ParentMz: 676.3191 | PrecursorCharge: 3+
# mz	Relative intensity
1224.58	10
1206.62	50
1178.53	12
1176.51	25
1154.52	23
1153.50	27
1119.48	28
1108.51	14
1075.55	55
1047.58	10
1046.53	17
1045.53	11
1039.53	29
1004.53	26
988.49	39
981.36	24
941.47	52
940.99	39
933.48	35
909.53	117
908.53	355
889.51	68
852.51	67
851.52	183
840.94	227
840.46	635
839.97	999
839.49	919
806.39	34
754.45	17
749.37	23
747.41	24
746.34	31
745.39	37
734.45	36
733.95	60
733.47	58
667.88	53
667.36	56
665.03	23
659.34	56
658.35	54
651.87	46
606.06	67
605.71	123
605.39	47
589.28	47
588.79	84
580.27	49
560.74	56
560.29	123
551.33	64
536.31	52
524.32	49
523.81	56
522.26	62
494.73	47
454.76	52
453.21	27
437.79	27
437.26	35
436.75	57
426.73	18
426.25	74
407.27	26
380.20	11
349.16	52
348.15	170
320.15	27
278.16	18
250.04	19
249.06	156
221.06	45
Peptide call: GPKMEAMENMGPFAEFLK
Confidence: 0.99
Share of listed intensity explained: 20%; Cleavages seen: 9 of 17; Order not shown by the fragments: G1-M7, F13-A14, F16-L17
Annotated peaks:
- 407.27: y3
- 494.73: b9++
- 536.31: y4
- 560.29: b10++
- 588.79: b11++
- 745.39: b7
- 754.45: y6
- 851.52: y7
- 852.51: y7 iso1
- 908.53: y8
- 909.53: y8 iso1
- 940.99: b17++
- 988.49: b9
- 1039.53: y9
- 1119.48: b10
- 1153.50: y10
- 1154.52: y10 iso1
- 1176.51: b11

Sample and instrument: Sample organism: Acidithiobacillus caldus. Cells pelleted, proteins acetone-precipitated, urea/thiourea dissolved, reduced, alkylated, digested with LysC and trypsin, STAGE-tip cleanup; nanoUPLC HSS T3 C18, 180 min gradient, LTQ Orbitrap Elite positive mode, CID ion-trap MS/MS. Sample details: material: planktonic cells. The protein sample was treated with trypsin for digestion. Instrument | LTQ Orbitrap Elite. Low-resolution MS/MS; allow 0.5 m/z on fragment masses.